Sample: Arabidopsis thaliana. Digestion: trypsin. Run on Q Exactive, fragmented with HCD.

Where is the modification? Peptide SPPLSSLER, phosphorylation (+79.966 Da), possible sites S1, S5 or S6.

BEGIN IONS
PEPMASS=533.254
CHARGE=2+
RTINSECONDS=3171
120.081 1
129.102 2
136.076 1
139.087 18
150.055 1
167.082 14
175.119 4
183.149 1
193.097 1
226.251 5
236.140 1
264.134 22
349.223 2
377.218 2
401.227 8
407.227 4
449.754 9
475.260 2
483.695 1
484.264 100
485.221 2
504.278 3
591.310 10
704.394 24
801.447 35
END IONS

It is S1, and not S5, that fits y5+ at 591.310, y6+ at 704.394 and y7+ at 801.447. The fragment evidence, y5+ at 591.310, y6+ at 704.394 and y7+ at 801.447, agrees with S1 but not with S6. Assigned site S1: S[+79.9663]PPLSSLER.

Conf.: secure, 99%
Peak annotations:
167.082  b2-H3PO4+
175.119  y1+
264.134  b3-H3PO4+
377.218  b4-H3PO4+
401.227  y7++
449.754  y8++
484.264  prec-H3PO4++
504.278  y4+
591.310  y5+
704.394  y6+
801.447  y7+